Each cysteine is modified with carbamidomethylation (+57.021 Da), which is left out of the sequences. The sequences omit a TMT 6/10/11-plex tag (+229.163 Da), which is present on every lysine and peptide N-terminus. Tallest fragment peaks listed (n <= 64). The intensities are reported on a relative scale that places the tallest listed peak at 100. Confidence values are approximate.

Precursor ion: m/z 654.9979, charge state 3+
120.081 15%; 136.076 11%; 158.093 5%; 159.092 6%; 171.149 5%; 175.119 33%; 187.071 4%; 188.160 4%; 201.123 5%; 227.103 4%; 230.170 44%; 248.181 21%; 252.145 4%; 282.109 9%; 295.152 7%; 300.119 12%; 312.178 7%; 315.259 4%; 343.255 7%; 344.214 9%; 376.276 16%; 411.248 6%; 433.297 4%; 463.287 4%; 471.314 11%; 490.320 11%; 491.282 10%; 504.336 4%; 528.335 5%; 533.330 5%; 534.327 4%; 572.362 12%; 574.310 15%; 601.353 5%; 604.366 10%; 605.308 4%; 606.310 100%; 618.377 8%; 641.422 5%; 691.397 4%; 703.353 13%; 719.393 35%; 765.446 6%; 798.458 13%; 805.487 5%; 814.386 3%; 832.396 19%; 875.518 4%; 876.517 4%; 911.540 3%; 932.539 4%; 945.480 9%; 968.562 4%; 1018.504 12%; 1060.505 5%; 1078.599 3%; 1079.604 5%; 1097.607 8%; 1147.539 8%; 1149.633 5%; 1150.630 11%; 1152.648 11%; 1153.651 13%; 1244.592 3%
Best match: NFDLPSDIEEYVHR (99%)
Modifications: only the fixed ones
Formula: C85[13C]4H132N21[15N]O28
Share of listed intensity explained: 60%
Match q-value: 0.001
Specificity: one end was not made by the enzyme
Order not shown by the fragments: none
Fragment annotation: y1 +R 175.119 | y2 +H 312.178 | y3 +V 411.248 | y4 +Y 574.310 | y5 +E 703.353 | y6 +E 832.396 | y7 +I 945.480 | y8 +D 1060.505 | y9 +S 1147.539 | y10 +P 1244.592 | b1 +N 344.214 | b2 +F 491.282 | b3 +D 606.310 | b4 +L 719.393 | b7 +PSD 1018.504 | y1-NH3 158.093 | y2-NH3 295.152 | y6-H2O 814.386 | a2 463.287 | a4 691.397 | PSD-H2O internal 282.109 | PSD internal 300.119 | imm F 120.081 | imm Y 136.076 | intact tag 230.170

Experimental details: Species of origin: Homo sapiens. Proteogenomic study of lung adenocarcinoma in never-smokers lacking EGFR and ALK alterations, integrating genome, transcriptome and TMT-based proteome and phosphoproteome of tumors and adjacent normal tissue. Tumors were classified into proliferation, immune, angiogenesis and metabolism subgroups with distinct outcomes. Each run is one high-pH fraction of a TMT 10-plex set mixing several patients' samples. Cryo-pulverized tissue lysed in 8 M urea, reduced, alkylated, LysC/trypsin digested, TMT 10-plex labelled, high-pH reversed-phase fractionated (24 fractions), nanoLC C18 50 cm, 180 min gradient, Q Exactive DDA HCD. Sample conditions: material: lung tissue; clinical group: never-smoker lung adenocarcinoma without EGFR or ALK alteration; extract: tryptic peptides, high-pH reversed-phase fraction, global proteome; fraction: 3. Digest: trypsin. How were the spectra acquired? On Q Exactive, using HCD.